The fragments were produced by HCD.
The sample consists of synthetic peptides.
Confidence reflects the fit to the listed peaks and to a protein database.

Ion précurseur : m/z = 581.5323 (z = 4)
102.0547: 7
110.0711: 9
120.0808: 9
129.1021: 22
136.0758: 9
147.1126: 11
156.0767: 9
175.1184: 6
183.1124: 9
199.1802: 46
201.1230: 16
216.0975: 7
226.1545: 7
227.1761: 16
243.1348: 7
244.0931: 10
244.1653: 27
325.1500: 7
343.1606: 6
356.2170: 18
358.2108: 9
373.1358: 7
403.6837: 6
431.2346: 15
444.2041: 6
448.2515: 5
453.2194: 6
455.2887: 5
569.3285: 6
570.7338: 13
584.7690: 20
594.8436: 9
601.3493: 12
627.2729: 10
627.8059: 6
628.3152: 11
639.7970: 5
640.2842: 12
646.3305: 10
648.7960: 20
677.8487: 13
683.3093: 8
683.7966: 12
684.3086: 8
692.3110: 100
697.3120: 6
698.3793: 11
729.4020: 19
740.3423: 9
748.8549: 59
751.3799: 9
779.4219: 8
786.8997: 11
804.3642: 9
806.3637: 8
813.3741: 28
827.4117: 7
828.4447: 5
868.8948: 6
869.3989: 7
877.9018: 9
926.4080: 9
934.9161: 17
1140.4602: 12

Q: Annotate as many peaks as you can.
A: {"y1 +K": 147.1126, "y2 +P": 244.1653, "y3 +N": 358.2108, "y6 +RQH": 779.4219, "y9^2 +NC[+57.0215]D": 584.7690, "y10^2 +Q": 648.7960, "y11^2 +S": 692.3110, "y12^2 +L": 748.8549, "y13^2 +E": 813.3741, "y14^2 +E": 877.9018, "y15^2 +N": 934.9161, "b2 +LI": 227.1761, "b3 +E": 356.2170, "b4 +V": 455.2887, "b5 +N": 569.3285, "b6 +E": 698.3793, "b7 +E": 827.4117, "y1-H2O": 129.1021, "y2-H2O": 226.1545, "y10-H2O^2": 639.7970, "y10-NH3^2": 640.2842, "y11-H2O^2": 683.3093, "y11-NH3^2": 683.7966, "y12-NH3^2": 740.3423, "y13-H2O^2": 804.3642, "y14-H2O^2": 868.8948, "y15-NH3^2": 926.4080, "a2": 199.1802, "LS-H2O internal": 183.1124, "LS internal": 201.1230, "SQ internal": 216.0975, "IE internal": 243.1348, "NE internal": 244.0931, "EVN-H2O internal": 325.1500, "EVN internal": 343.1606, "NEE internal": 373.1358, "Imm-E": 102.0547, "Imm-H": 110.0711, "y14-H2O^2 13C": 869.3989}

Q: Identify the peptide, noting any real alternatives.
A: LIEVNEELSQNC[+57.0215]DRQHNPK, 99%

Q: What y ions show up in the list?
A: y1, y2, y3, y6, y9, y10, y11, y12, y13, y14 and y15.